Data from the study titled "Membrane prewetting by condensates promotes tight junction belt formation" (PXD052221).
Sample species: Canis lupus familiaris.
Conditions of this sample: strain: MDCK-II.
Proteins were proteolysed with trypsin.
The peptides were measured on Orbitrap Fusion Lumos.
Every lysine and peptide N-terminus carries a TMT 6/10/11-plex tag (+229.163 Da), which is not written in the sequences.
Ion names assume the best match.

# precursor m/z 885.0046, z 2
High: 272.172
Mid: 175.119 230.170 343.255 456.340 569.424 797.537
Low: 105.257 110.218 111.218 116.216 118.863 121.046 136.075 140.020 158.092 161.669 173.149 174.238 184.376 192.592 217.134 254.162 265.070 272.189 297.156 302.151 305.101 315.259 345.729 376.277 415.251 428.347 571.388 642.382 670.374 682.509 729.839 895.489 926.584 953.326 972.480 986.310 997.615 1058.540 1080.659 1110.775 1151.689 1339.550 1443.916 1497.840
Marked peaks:
158.09: y1-NH3
175.12: y1
230.17: intact tag
254.16: y2-H2O
272.17: y2
315.26: a1
343.26: b1
428.35: a2
456.34: b2
569.42: b3
682.51: b4
797.54: b5
926.58: b6
972.48: y9
997.62: b7
1080.66: b8-H2O
1151.69: b9-H2O
1497.84: b12
Sequence: ILIIDEATANVDPR, 99%
Modified residues: only the fixed ones
Formula: C75[13C]4H134N19[15N]O25
Monoisotopic mass: 1767.9934 Da
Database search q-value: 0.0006
Precursor neutral mass: 1767.995 Da
Residues the ladder does not order: T8-D12